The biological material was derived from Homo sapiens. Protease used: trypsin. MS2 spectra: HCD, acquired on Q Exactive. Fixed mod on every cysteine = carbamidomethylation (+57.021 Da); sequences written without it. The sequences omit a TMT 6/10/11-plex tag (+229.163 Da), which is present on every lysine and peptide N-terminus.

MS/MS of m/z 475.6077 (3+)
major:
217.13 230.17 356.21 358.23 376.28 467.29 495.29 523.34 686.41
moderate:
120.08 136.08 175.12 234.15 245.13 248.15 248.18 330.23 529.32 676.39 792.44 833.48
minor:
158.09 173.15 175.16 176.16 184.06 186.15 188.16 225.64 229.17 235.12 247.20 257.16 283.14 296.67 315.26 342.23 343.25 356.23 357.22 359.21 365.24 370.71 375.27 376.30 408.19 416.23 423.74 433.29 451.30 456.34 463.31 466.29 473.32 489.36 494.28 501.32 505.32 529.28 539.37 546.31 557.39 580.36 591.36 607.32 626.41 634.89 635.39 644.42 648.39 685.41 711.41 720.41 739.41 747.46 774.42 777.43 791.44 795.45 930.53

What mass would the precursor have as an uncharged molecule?
A neutral mass of 1423.801 Da follows from (m/z − 1.00728) × 3.

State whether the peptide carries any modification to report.
No reportable modification.

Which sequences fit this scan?
QHPFYFK
ID confidence: near certain, 99%

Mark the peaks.
y_1 = 376.28 | y_2 = 523.34 | y_3 = 686.41 | y_4 = 833.48 | y_5 = 930.53 | b_1 = 358.23 | b_2 = 495.29 | b_2 2+ = 248.15 | b_3 2+ = 296.67 | b_4 = 739.41 | a_1 = 330.23 | a_2 = 467.29 | a_4 = 711.41 | internal PF-CO = 217.13 | internal HP = 235.12 | internal PF = 245.13 | internal PFY = 408.19 | Imm-F = 120.08 | Imm-Y = 136.08 | intact tag = 230.17

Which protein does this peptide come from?
N-alpha-acetyltransferase 15, NatA auxiliary subunit (NAA15, Q9BXJ9), residues 550 to 556.

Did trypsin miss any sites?
None.

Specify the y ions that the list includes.
y1, y2, y3, y4 and y5.

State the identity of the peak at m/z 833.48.
The annotation at m/z 833.48 is y_4, which stands for the last 4 residues (FYFK), charge 1+.